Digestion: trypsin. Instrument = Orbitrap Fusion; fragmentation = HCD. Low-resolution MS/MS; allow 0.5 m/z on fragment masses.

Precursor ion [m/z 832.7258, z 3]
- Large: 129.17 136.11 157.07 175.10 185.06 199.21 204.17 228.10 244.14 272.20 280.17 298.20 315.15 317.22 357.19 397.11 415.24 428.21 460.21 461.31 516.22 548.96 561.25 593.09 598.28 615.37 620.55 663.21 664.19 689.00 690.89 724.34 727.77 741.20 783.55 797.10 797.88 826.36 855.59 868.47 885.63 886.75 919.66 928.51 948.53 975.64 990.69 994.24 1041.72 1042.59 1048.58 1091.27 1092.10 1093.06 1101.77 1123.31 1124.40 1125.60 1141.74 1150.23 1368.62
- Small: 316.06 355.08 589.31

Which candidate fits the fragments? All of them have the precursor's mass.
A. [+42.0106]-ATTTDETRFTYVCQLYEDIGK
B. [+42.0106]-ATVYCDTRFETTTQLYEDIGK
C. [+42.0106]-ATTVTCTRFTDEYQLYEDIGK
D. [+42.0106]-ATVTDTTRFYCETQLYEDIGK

Choose C, [+42.0106]-ATTVTCTRFTDEYQLYEDIGK.

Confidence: 0.99
Fragment matches:
| m/z | ion |
|---|---|
| 129.17 | y1-18 |
| 136.11 | imm. Y |
| 204.17 | y2 |
| 298.20 | b3-18 |
| 317.22 | y3 |
| 397.11 | b4-18 |
| 415.24 | b4 |
| 516.22 | b5 |
| 561.25 | y5 |
| 593.09 | y14^3 |
| 620.55 | b11^2 or y10-18^2 |
| 724.34 | y6 |
| 886.75 | b15^2 |
| 948.53 | y8-17 |
| 1041.72 | y17^2 |
| 1091.27 | y18^2 |
| 1124.40 | b10 |
| 1141.74 | y19^2 |
| 1368.62 | b12 |